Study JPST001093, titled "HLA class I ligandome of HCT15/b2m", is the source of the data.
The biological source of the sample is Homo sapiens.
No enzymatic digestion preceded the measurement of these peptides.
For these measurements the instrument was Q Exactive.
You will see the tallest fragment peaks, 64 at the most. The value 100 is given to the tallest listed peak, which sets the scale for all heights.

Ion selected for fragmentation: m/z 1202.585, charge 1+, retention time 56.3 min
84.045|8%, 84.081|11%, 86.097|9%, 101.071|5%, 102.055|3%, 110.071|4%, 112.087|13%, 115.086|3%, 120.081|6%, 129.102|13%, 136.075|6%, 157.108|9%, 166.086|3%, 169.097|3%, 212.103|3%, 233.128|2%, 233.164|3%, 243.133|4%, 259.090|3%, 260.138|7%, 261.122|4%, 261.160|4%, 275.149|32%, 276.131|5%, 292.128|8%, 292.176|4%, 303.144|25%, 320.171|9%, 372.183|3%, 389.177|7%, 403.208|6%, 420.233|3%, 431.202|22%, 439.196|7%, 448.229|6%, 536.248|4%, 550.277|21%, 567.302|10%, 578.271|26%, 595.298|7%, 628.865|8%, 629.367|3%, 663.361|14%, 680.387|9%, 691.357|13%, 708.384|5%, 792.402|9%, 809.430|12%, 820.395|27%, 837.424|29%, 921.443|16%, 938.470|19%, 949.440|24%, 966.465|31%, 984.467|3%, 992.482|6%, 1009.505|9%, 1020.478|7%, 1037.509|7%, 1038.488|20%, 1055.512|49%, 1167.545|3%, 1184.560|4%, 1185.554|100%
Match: RYQFIEEAF
Certainty: 0.65
Close rivals: RYQFLEEAF (0.35)
The I/L forms fit the peaks equally well.
Observed mass: 1201.578 Da
Assignments for the leading candidate: {"y1": 166.086, "b2": 320.171, "b3": 448.229, "b4": 595.298, "b5": 708.384, "b6": 837.424, "b7": 966.465, "b8": 1037.509, "b4-NH3": 578.271, "b5-NH3": 691.357, "b6-NH3": 820.395, "b7-NH3": 949.440, "b8-NH3": 1020.478, "a2": 292.176, "a3": 420.233, "a4": 567.302, "a5": 680.387, "a6": 809.430, "a7": 938.470, "a8": 1009.505, "p-H2O": 1184.560, "p-NH3": 1185.554, "internal-FI-CO": 233.164, "internal-IE": 243.133, "internal-EE": 259.090, "internal-FI": 261.160, "internal-YQ": 292.128, "internal-YQF": 439.196, "E-H2O immonium": 84.045, "L/I immonium": 86.097, "Q immonium": 101.071, "E immonium": 102.055, "R-NH3 immonium": 112.087, "F immonium": 120.081, "Y immonium": 136.075}